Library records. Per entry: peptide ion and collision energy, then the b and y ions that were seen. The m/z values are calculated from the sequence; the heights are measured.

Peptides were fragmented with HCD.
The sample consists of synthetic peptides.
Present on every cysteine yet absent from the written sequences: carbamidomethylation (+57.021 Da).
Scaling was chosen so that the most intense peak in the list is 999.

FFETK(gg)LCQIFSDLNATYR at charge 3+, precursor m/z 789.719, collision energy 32
175.119 140 y1
295.144 280 b2
338.182 50 y2
424.187 100 b3
439.230 90 y3
510.267 160 y4
520.747 20 b7++
525.234 30 b4
584.776 40 b8++
624.310 300 y5
664.336 20 y11++
737.394 370 y6
767.372 60 b5
852.421 290 y7
880.456 90 b6
939.453 889 y8
1040.487 40 b7
1086.521 999 y9
1168.546 100 b8
1199.605 260 y10
1281.630 30 b9
1327.664 90 y11
1487.695 90 y12
1600.779 60 y13

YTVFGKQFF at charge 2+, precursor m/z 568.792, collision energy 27
166.086 280 y1
265.118 619 b2
313.155 150 y2
364.187 60 b3
387.203 130 y6++
436.737 90 y7++
441.213 90 y3
569.308 100 y4
626.330 549 y5
696.372 40 b6
773.398 999 y6
824.430 220 b7
872.466 719 y7
971.499 140 b8
973.514 170 y8

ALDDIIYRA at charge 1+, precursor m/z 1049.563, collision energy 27
409.219 50 y3
415.182 190 b4
528.266 220 b5
635.388 829 y5
641.350 80 b6
750.414 999 y6
960.515 220 b8
978.525 539 y8

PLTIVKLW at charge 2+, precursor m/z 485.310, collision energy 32
205.097 559 y1
211.144 999 b2
312.192 480 b3
318.181 460 y2
425.276 290 b4
446.276 809 y3
524.344 160 b5
545.345 440 y4
652.439 120 b6
658.429 110 y5
759.476 549 y6
765.523 130 b7
872.560 190 y7

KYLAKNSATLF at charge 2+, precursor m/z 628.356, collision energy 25
166.086 180 y1
279.170 360 y2
292.166 170 b2
380.218 50 y3
405.250 230 b3
438.751 40 b8++
451.255 10 y4
476.287 260 b4
489.274 250 b9++
545.816 999 b10++
564.308 10 y10++
604.382 90 b5
652.330 20 y6
718.425 30 b6
780.425 90 y7
805.457 40 b7
851.462 170 y8
876.494 160 b8
964.546 320 y9
977.541 340 b9
1090.625 100 b10
1127.609 300 y10

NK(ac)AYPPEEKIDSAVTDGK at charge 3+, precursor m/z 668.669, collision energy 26
147.113 10 y1
204.134 40 y2
285.156 300 b2
319.161 10 y3
356.193 140 b3
420.209 20 y4
519.256 70 b4
581.801 20 y11++
677.346 20 y7
694.849 60 y13++
743.375 999 y14++
792.373 40 y8
824.907 290 y15++
860.425 400 y16++
905.457 30 y9
1388.690 40 y13

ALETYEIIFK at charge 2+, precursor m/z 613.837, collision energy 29
147.113 110 y1
185.128 789 b2
294.181 300 y2
314.171 110 b3
406.731 50 y6++
407.265 250 y3
415.219 40 b4
457.255 20 y7++
520.349 190 y4
649.392 220 y5
707.325 20 b6
812.455 370 y6
820.409 20 b7
913.503 719 y7
1042.546 999 y8
1155.630 20 y9

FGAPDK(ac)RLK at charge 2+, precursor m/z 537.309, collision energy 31
147.113 200 y1
205.097 549 b2
260.197 30 y2
276.134 100 b3
293.705 30 y4++
399.745 999 y6++
435.264 280 y7++
463.775 250 y8++
586.404 210 y4
701.430 120 y5
798.483 659 y6
869.520 70 y7
926.542 150 y8
927.505 70 b8

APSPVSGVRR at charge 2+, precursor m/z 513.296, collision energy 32
169.097 340 b2
175.119 500 y1
256.129 220 b3
353.182 40 b4
385.735 999 y7++
429.251 440 y8++
452.250 30 b5
477.778 969 y9++
487.310 80 y4
574.342 200 y5
673.410 70 y6
770.463 370 y7
851.473 200 b9
857.495 350 y8

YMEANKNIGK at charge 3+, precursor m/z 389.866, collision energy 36
147.113 569 y1
204.134 999 y2
295.111 50 b2
317.218 290 y3
337.203 60 y6++
424.154 50 b3
431.261 410 y4
559.356 280 y5
673.399 70 y6
744.436 230 y7
873.479 60 y8

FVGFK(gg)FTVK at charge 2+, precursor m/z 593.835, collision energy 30
147.113 80 y1
246.181 20 y2
247.144 190 b2
304.166 50 b3
347.229 30 y3
442.255 40 y6++
470.766 80 y7++
494.297 80 y4
520.300 90 y8++
693.372 10 b5
736.435 120 y5
883.504 80 y6
940.525 999 y7
1039.594 70 y8

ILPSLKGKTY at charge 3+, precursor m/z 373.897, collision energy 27
182.081 70 y1
227.175 70 b2
283.129 70 y2
355.216 10 y6++
398.732 70 y7++
447.258 999 y8++
468.245 70 y4
503.800 150 y9++
596.340 90 y5
709.424 70 y6
796.456 140 y7
893.509 20 y8